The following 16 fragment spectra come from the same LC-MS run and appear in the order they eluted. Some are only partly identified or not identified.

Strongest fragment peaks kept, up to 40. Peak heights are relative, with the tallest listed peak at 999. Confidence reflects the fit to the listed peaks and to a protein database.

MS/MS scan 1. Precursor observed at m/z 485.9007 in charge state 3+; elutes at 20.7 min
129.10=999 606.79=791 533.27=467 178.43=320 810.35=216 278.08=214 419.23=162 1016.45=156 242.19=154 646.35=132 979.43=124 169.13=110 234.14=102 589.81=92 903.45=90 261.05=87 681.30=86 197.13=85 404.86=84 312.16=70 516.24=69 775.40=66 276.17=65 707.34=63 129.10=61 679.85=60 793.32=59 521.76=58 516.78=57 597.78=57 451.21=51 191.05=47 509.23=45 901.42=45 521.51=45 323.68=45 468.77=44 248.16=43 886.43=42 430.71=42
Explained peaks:
m/z 248.16: y_2 +TK
m/z 419.23: y_4 +GN
m/z 533.27: y_5 +N
m/z 646.35: y_6 +L
m/z 323.68: y_6^2+
m/z 775.40: y_7 +E
m/z 903.45: y_8 +Q
m/z 589.81: y_10^2+ +FK
m/z 278.08: b_2 +M[Dioxidation]N
m/z 681.30: b_5 +FKQ
m/z 810.35: b_6 +E
m/z 129.10: y_1-H2O
m/z 516.24: y_5-NH3
m/z 886.43: y_8-NH3
m/z 261.05: b_2-NH3
m/z 793.32: b_6-NH3
Potential peptides:
1. M[Dioxidation]NFKQELNGNTK [fairly high, 90%]
Monoisotopic mass: 1454.6824 Da; Backbone bonds with an ion: 7 of 11

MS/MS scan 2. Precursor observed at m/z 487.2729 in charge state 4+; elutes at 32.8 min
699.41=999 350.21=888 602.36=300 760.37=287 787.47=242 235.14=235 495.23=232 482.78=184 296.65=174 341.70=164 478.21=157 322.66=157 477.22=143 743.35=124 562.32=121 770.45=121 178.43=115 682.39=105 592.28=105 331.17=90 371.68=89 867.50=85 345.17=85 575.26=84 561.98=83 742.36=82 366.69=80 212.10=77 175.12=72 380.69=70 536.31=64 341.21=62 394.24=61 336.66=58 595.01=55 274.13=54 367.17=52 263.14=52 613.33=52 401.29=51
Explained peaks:
m/z 787.47: y_7
m/z 394.24: y_7^2+
m/z 536.31: y_10^2+ +NAV
m/z 561.98: y_15^3+
m/z 595.01: y_16^3+ +V
m/z 263.14: b_2 +YV
m/z 235.14: a_2
m/z 562.32: y_15^3+ M+1
Potential peptides:
1. YVNKEIQNAVN[Deamidated]GVKQIK [very low, 30%]

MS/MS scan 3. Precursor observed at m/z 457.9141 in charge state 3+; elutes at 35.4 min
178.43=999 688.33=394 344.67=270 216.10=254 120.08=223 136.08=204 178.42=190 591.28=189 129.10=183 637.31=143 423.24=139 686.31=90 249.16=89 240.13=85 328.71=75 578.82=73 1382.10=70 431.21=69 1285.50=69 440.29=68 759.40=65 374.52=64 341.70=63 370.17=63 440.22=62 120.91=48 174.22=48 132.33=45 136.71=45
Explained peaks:
m/z 591.28: y_4
m/z 688.33: y_5 +P
m/z 344.67: y_5^2+
m/z 578.82: y_9^2+
m/z 216.10: b_2 +SQ
m/z 129.10: y_1-H2O
m/z 440.22: b_4-NH3
Potential peptides:
1. SQLQKVPPEW[Dioxidation]K [low, 40%]

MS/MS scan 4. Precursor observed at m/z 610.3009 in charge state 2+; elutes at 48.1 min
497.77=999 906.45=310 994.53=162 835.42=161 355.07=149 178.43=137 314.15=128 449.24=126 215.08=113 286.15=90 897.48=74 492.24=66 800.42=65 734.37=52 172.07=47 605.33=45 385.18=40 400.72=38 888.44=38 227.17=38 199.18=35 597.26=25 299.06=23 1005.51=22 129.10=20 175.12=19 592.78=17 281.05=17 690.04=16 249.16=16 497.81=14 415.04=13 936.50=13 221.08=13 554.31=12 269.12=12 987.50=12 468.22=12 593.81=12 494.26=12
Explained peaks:
m/z 175.12: y_1 +R
m/z 492.24: y_4 +STE
m/z 605.33: y_5 +I
m/z 734.37: y_6 +E
m/z 835.42: y_7 +T
m/z 906.45: y_8 +A
m/z 1005.51: y_9 +V
m/z 215.08: b_2 +[Carbamyl]-GN
m/z 314.15: b_3 +V
m/z 385.18: b_4 +A
m/z 888.44: y_8-H2O
m/z 494.26: y_9-H2O^2+
m/z 468.22: b_5-H2O
m/z 597.26: b_6-H2O
m/z 286.15: a_3
Potential peptides:
1. [Carbamyl]-GNVATEISTER [fairly high, 85%]
Monoisotopic mass: 1218.5840 Da; Backbone bonds with an ion: 7 of 10

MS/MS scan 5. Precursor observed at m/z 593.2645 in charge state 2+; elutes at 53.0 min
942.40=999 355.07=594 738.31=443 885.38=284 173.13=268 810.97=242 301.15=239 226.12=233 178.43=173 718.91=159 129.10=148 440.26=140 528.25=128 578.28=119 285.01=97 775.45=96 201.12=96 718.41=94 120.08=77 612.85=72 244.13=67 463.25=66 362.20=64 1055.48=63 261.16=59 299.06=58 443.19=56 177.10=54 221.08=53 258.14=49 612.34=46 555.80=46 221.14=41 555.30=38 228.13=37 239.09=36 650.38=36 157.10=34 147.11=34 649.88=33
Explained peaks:
m/z 147.11: y_1 +K
m/z 261.16: y_2 +N
m/z 362.20: y_3 +T
m/z 463.25: y_4 +T
m/z 578.28: y_5 +D
m/z 738.31: y_6 +C[Carbamidomethyl]
m/z 885.38: y_7 +F
m/z 443.19: y_7^2+
m/z 942.40: y_8 +G
m/z 1055.48: y_9 +L
m/z 528.25: y_9^2+
m/z 244.13: b_2 +[Carbamyl]-SL
m/z 301.15: b_3 +G
m/z 129.10: y_1-H2O
m/z 226.12: b_2-H2O
m/z 120.08: imm. F
Potential peptides:
1. [Carbamyl]-SLGFC[Carbamidomethyl]DTTNK [fairly high, 85%]
Monoisotopic mass: 1184.5132 Da; Backbone bonds with an ion: 9 of 9

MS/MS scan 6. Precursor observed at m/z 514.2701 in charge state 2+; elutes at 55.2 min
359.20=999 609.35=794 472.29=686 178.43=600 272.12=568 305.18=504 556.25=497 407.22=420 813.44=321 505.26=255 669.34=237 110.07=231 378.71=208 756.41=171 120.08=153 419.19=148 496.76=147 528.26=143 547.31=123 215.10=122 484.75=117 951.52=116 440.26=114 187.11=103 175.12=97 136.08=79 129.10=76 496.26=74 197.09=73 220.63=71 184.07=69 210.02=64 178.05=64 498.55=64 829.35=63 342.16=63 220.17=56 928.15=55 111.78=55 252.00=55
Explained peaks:
m/z 175.12: y_1 +R
m/z 359.20: y_3 +PS
m/z 472.29: y_4 +L
m/z 609.35: y_5 +H
m/z 305.18: y_5^2+
m/z 756.41: y_6 +F
m/z 378.71: y_6^2+
m/z 813.44: y_7 +G
m/z 407.22: y_7^2+
m/z 215.10: b_2 +[Formyl]-SV
m/z 272.12: b_3 +G
m/z 419.19: b_4 +F
m/z 556.25: b_5 +H
m/z 669.34: b_6 +L
m/z 197.09: b_2-H2O
m/z 187.11: a_2
m/z 528.26: a_5
m/z 505.26: prec-H2O^2+
m/z 342.16: int GFH
m/z 110.07: imm. H
m/z 120.08: imm. F
Potential peptides:
1. [Formyl]-SVGFHLPSR [medium, 75%]
2. S[Formyl]VGFHLPSR [very low, 10%]
The peaks do not settle the modification site.

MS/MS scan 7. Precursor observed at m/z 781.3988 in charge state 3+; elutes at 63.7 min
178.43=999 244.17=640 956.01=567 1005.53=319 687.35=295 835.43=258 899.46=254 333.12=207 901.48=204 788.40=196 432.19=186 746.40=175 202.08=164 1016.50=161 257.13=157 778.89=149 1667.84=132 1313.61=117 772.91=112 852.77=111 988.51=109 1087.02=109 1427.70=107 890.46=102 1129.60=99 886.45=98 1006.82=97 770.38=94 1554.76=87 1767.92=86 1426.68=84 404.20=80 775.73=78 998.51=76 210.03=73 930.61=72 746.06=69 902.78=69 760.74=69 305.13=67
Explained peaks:
m/z 244.17: y_2 +PK
m/z 901.48: y_7
m/z 778.89: y_13^2+
m/z 835.43: y_14^2+ +L
m/z 899.46: y_15^2+ +Q
m/z 956.01: y_16^2+ +L
m/z 1005.53: y_17^2+ +V
m/z 202.08: b_3 +SGG
m/z 333.12: b_4 +M
m/z 432.19: b_5 +V
m/z 770.38: y_13-NH3^2+
m/z 890.46: y_15-H2O^2+
m/z 305.13: a_4
m/z 404.20: a_5
m/z 775.73: prec-NH3^3+
m/z 257.13: int QQ
Potential peptides:
1. SGGMVLQLQQGDQVWVEKDPK [fairly high, 90%]
Monoisotopic mass: 2341.1736 Da; Backbone bonds with an ion: 8 of 20

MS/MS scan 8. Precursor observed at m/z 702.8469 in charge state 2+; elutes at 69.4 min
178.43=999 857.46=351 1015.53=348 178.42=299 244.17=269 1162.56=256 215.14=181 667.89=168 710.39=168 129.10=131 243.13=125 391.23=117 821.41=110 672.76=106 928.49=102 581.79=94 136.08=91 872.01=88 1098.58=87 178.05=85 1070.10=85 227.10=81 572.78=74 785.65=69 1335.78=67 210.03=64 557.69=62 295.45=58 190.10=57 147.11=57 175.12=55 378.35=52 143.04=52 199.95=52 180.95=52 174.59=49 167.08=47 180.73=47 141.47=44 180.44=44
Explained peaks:
m/z 147.11: y_1 +K
m/z 244.17: y_2 +P
m/z 391.23: y_3 +F
m/z 710.39: y_6 +GYV
m/z 857.46: y_7 +F
m/z 928.49: y_8 +A
m/z 1015.53: y_9 +S
m/z 1162.56: y_10 +M[Oxidation]
m/z 581.79: y_10^2+
m/z 243.13: b_2 +IE
m/z 129.10: y_1-H2O
m/z 572.78: y_10-H2O^2+
m/z 215.14: a_2
m/z 136.08: imm. Y
Potential peptides:
1. IEM[Oxidation]SAFGYVFPK [high, 99%]
Monoisotopic mass: 1403.6795 Da; Backbone bonds with an ion: 8 of 11

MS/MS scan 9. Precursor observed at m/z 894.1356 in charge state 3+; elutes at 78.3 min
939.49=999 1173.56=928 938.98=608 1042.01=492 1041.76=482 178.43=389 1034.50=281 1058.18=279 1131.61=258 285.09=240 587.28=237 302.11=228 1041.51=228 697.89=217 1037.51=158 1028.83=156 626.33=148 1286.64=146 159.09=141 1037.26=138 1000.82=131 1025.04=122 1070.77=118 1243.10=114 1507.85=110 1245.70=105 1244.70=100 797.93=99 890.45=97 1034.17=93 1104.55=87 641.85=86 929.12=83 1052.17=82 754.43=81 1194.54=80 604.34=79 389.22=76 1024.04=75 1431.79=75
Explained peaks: no assignments
Potential peptides: none found

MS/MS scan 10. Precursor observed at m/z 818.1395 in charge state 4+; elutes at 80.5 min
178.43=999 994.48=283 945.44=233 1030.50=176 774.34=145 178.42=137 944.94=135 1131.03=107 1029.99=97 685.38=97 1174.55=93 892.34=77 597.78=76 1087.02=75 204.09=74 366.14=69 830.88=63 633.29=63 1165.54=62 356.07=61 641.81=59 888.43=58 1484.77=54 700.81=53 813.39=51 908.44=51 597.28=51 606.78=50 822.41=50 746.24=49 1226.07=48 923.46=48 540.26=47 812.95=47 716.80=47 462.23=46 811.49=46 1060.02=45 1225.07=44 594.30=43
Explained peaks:
m/z 700.81: y_12^2+
m/z 774.34: y_13^2+ +F
m/z 830.88: y_14^2+ +L
m/z 944.94: y_16^2+ +DL
m/z 994.48: y_17^2+ +V
m/z 1029.99: y_18^2+ +A
m/z 1087.02: y_19^2+ +N
m/z 594.30: b_5
m/z 822.41: b_7 +LD
m/z 923.46: b_8 +T
m/z 462.23: b_8^2+
m/z 641.81: b_12^2+
m/z 1225.07: b_22^2+
m/z 1165.54: y_21-NH3^2+
m/z 540.26: b_10-H2O^2+
m/z 597.28: b_11-H2O^2+
m/z 597.78: b_11-NH3^2+
m/z 633.29: b_12-NH3^2+
m/z 945.44: y_16^2+ M+1
m/z 1030.50: y_18^2+ M+1
Potential peptides:
1. QRPPDLDTSSNAVDLLFFTDESGDSRGW[Oxidation]K [very low, 35%]

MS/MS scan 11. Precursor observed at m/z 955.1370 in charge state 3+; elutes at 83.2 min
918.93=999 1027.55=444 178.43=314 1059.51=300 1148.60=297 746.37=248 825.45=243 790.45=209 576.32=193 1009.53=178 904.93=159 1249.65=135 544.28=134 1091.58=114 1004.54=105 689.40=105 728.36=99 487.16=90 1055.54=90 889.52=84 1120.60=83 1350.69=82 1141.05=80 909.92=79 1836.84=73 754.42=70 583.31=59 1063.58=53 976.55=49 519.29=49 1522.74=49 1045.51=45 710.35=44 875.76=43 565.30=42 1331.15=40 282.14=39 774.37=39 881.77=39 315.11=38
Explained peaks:
m/z 519.29: y_4
m/z 576.32: y_5 +G
m/z 689.40: y_6 +L
m/z 790.45: y_7 +T
m/z 889.52: y_8 +V
m/z 1004.54: y_9 +S[Formyl]
m/z 1091.58: y_10 +S
m/z 1148.60: y_11 +G
m/z 1249.65: y_12 +T
m/z 1350.69: y_13 +T
m/z 1522.74: y_15 +GD
m/z 1836.84: y_18 +PGC[Carbamidomethyl]
m/z 918.93: y_18^2+
m/z 1059.51: y_21^2+ +PLA
m/z 1141.05: y_22^2+ +Y
m/z 1331.15: y_26^2+
m/z 583.31: b_6
m/z 746.37: b_7 +Y
m/z 1027.55: b_10 +PLA
m/z 909.92: y_18-H2O^2+
m/z 282.14: b_3-H2O
m/z 565.30: b_6-H2O
m/z 728.36: b_7-H2O
m/z 1009.53: b_10-H2O
m/z 315.11: int PGC[Carbamidomethyl]
m/z 487.16: int PGC[Carbamidomethyl]GD
m/z 544.28: int PPSVY
Potential peptides:
1. TTPPSVYPLAPGC[Carbamidomethyl]GDTTGSS[Formyl]VTLGC[Carbamidomethyl]LVK [low, 45%]
2. TTPPSVYPLAPGC[Carbamidomethyl]GDTTGS[Formyl]SVTLGC[Carbamidomethyl]LVK [very low, 35%]
3. TTPPSVYPLAPGC[Carbamidomethyl]GDTT[Formyl]GSSVTLGC[Carbamidomethyl]LVK [very low, 5%]
The peaks do not settle the modification site.

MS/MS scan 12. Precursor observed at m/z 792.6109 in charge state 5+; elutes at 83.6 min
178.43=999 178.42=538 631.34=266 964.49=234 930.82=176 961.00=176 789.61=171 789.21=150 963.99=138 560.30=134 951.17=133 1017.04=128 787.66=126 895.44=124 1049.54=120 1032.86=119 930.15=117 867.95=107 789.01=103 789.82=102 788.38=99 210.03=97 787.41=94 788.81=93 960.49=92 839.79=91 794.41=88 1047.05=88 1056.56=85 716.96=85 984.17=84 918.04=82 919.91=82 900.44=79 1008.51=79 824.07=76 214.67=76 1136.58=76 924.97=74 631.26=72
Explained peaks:
m/z 560.30: y_5
m/z 631.34: y_6 +A
m/z 794.41: y_7 +Y
m/z 895.44: y_8 +T
m/z 1008.51: y_27^3+
m/z 867.95: b_15^2+
m/z 924.97: b_16^2+ +N
m/z 960.49: b_17^2+ +A
m/z 1017.04: b_18^2+ +L
m/z 1047.05: y_19-NH3^2+
m/z 788.81: prec-H2O^5+
m/z 789.01: prec-NH3^5+
m/z 789.21: prec-NH3^5+ M+1
m/z 961.00: b_17^2+ M+1
Potential peptides:
1. EAVEHLQKSELTQQLNALFQDKLGEVNTYAGDLQK at M+1 [fairly high, 85%]
Monoisotopic mass: 3957.0120 Da; Backbone bonds with an ion: 9 of 34

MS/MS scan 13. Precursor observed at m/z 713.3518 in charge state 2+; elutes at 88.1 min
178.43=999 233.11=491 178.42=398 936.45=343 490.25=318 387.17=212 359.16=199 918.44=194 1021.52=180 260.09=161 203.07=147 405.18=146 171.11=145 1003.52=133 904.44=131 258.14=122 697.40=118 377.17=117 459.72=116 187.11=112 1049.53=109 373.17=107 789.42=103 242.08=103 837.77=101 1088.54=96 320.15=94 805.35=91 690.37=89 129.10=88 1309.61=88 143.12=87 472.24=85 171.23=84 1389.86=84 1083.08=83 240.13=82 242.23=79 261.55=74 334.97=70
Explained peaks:
m/z 233.11: y_2 +DV
m/z 320.15: y_3 +S
m/z 377.17: y_4 +G
m/z 490.25: y_5 +L
m/z 690.37: y_7 +SI
m/z 1021.52: y_10 +PSF
m/z 171.11: b_2 +AV
m/z 258.14: b_3 +S
m/z 405.18: b_4 +M[Oxidation]
m/z 936.45: b_9
m/z 1049.53: b_10 +L
m/z 359.16: y_4-H2O
m/z 472.24: y_5-H2O
m/z 1003.52: y_10-H2O
m/z 240.13: b_3-H2O
m/z 387.17: b_4-H2O
m/z 805.35: b_8-H2O
m/z 918.44: b_9-H2O
m/z 1088.54: b_11-H2O
m/z 143.12: a_2
m/z 187.11: int VS
m/z 203.07: int SD
m/z 242.08: int GSD-H2O
m/z 260.09: int GSD
m/z 373.17: int LGSD
Potential peptides:
1. AVSM[Oxidation]PSFSILGSDV [high, 99%]
Monoisotopic mass: 1424.6857 Da; Backbone bonds with an ion: 8 of 13

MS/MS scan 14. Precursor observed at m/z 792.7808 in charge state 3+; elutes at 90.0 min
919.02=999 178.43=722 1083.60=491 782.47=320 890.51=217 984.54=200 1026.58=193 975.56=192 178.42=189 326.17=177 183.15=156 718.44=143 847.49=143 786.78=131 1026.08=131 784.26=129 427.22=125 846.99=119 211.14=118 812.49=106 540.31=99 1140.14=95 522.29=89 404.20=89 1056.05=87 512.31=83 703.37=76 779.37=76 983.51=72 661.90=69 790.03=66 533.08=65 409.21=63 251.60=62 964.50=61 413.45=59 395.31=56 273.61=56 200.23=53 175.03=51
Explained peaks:
m/z 661.90: y_13^2+
m/z 718.44: y_14^2+ +L
m/z 782.47: y_16^2+ +GA
m/z 846.99: y_17^2+ +E
m/z 890.51: y_18^2+ +S
m/z 919.02: y_19^2+ +G
m/z 975.56: y_20^2+ +L
m/z 1026.08: y_21^2+ +T
m/z 1083.60: y_22^2+ +D
m/z 1140.14: y_23^2+ +L
m/z 211.14: b_2 +PL
m/z 326.17: b_3 +D
m/z 427.22: b_4 +T
m/z 540.31: b_5 +L
m/z 409.21: b_4-H2O
m/z 522.29: b_5-H2O
m/z 183.15: a_2
m/z 512.31: a_5
m/z 786.78: prec-H2O^3+
m/z 847.49: y_17^2+ M+1
m/z 1026.58: y_21^2+ M+1
Potential peptides:
1. PLDTLGSEGALSPGGVASLLRLPR [fairly high, 90%]
Monoisotopic mass: 2375.3173 Da; Backbone bonds with an ion: 10 of 23

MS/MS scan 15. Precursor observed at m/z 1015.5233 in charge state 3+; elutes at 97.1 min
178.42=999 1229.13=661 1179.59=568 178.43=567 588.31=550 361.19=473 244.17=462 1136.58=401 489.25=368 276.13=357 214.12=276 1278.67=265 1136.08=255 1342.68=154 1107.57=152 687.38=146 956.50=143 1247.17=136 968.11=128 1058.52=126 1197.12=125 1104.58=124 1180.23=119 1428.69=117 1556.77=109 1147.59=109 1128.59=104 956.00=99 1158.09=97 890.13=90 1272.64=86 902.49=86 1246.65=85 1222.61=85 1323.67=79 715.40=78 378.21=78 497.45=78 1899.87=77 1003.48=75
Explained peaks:
m/z 244.17: y_2 +PK
m/z 715.40: y_6
m/z 1556.77: y_13
m/z 956.00: y_16^2+ +LQL
m/z 1107.57: y_19^2+ +GM[Oxidation]V
m/z 1136.08: y_20^2+ +G
m/z 1179.59: y_21^2+ +S
m/z 1229.13: y_22^2+ +V
m/z 1278.67: y_23^2+ +V
m/z 1342.68: y_24^2+ +Q
m/z 214.12: b_2 +[Carbamyl]-GL
m/z 361.19: b_3 +F
m/z 489.25: b_4 +Q
m/z 588.31: b_5 +V
m/z 687.38: b_6 +V
m/z 1147.59: y_21-CH4SO^2+
m/z 1197.12: y_22-CH4SO^2+
m/z 276.13: int FQ
m/z 956.50: y_16^2+ M+1
m/z 1136.58: y_20^2+ M+1
Potential peptides:
1. [Carbamyl]-GLFQVVSGGM[Oxidation]VLQLQQGDQVWVEKDPK [fairly high, 85%]
Monoisotopic mass: 3043.5437 Da; Backbone bonds with an ion: 11 of 26

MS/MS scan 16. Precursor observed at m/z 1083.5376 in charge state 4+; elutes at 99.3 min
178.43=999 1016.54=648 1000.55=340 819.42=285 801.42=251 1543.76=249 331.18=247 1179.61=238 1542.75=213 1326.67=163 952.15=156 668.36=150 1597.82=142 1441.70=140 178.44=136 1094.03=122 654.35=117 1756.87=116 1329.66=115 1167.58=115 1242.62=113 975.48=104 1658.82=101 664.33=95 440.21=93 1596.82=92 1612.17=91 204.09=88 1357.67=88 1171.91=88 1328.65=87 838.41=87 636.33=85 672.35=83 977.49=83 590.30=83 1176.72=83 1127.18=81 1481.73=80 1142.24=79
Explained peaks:
m/z 664.33: y_5
m/z 1016.54: y_9
m/z 1179.61: y_10 +Y
m/z 590.30: y_10^2+
m/z 1326.67: y_11 +F
m/z 1441.70: y_12 +D
m/z 1542.75: y_13 +T
m/z 1756.87: y_15 +TI
m/z 672.35: b_7
m/z 819.42: b_8 +F
m/z 331.18: y_2-H2O
m/z 440.21: b_5-H2O
m/z 654.35: b_7-H2O
m/z 801.42: b_8-H2O
m/z 1329.66: b_25-H2O^2+
m/z 1543.76: y_13 M+1
Potential peptides:
1. SSPSVTLFPPSSEELETNKATLVC[Carbamidomethyl]TITDFYPGVVTVDW[Oxidation]K [very low, 35%]

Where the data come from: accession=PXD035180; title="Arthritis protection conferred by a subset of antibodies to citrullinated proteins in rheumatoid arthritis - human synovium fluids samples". Taxon: Homo sapiens. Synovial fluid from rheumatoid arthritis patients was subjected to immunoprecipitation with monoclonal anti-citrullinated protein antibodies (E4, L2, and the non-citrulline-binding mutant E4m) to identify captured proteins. Sample details: material: synovial fluid, immunoprecipitated; clinical group: rheumatoid arthritis. Peptides were generated by digestion with trypsin. The spectra come from Orbitrap Fusion Lumos, and fragmentation was by HCD.